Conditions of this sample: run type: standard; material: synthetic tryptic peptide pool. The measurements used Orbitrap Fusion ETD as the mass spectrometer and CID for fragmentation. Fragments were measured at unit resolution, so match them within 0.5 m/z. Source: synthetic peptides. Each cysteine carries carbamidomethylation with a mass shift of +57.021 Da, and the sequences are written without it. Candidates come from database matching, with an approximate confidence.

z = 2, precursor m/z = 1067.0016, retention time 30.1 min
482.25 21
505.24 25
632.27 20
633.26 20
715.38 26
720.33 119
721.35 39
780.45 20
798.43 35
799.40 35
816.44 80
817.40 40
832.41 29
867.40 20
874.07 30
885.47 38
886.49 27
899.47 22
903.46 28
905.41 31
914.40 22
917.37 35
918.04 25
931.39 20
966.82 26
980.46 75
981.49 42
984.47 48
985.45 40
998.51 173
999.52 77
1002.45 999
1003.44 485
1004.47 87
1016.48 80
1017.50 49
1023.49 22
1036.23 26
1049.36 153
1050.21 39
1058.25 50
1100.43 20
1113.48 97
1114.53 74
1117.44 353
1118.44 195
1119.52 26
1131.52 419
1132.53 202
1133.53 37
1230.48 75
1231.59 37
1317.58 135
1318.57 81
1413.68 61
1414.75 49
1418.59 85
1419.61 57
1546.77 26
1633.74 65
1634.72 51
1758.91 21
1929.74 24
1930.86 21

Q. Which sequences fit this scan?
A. AEVSLSQTSLDPGQSQEGDGK (99%)

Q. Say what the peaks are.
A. 505.24 -> y5 | 633.26 -> y6 | 720.33 -> y7 | 905.41 -> y9 | 1002.45 -> y10 | 1117.44 -> y11 | 1230.48 -> y12 | 1317.58 -> y13 | 1418.59 -> y14 | 1546.77 -> y15 | 1633.74 -> y16 | 874.07 -> y17^2+ | 917.37 -> y18^2+ | 715.38 -> b7 | 816.44 -> b8 | 903.46 -> b9 | 1016.48 -> b10 | 1131.52 -> b11 | 1413.68 -> b14 | 1929.74 -> b19 | 984.47 -> y10-H2O | 1100.43 -> y11-NH3 | 482.25 -> b5-H2O | 798.43 -> b8-H2O | 885.47 -> b9-H2O | 998.51 -> b10-H2O | 1113.48 -> b11-H2O | 721.35 -> y7 M+1 | 1003.44 -> y10 M+1 | 1017.50 -> b10 M+1 | 1118.44 -> y11 M+1 | 1132.53 -> b11 M+1 | 1231.59 -> y12 M+1 | 1318.57 -> y13 M+1 | 1414.75 -> b14 M+1 | 1419.61 -> y14 M+1 | 1634.72 -> y16 M+1 | 1930.86 -> b19 M+1

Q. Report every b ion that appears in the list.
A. b7, b8, b9, b10, b11, b14 and b19.

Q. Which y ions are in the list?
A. y5, y6, y7, y9, y10, y11, y12, y13, y14, y15, y16, y17 and y18.

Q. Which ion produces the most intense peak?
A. The peak at m/z 1002.45 is assigned to y10, which represents the last 10 residues (PGQSQEGDGK), charge 1+.

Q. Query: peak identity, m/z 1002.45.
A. The peak at m/z 1002.45 is assigned to y10, which represents the last 10 residues (PGQSQEGDGK), charge 1+.